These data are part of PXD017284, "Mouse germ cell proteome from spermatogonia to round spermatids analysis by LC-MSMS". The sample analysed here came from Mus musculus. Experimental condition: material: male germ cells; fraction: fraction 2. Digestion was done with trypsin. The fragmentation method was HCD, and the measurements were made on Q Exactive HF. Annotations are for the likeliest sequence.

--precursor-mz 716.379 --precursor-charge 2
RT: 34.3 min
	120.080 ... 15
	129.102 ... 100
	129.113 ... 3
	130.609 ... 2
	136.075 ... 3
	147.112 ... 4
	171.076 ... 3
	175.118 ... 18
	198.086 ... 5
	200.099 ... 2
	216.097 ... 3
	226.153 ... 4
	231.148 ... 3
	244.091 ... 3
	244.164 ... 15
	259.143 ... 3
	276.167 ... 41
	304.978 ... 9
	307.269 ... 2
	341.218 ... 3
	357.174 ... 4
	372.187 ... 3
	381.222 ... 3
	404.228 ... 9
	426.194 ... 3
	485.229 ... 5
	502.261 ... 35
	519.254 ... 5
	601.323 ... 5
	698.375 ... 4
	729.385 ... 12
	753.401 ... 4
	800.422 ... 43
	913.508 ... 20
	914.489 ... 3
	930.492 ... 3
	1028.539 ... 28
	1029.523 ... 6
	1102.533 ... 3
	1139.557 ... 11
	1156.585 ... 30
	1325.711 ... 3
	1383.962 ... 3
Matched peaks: Imm-F = 120.080, Imm-R = 129.113, y1 = 175.118, internal-QD-CO = 216.097, internal-QD = 244.091, b2-NH3 = 259.143, b2 = 276.167, internal-QDI = 357.174, internal-KQD = 372.187, b3 = 404.228, y4-NH3 = 485.229, y4 = 502.261, b4 = 519.254, y5 = 601.323, y6 = 729.385, y7 = 800.422, y8 = 913.508, b8 = 930.492, y9 = 1028.539, b10-NH3 = 1139.557, b10 = 1156.585
Suggested sequence: FKQDIAQVPETR - 98%
Intensity explained: 62%
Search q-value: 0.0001
Taxon: Mus musculus
Order not fixed by the main ion series: F1-K2, P9-E10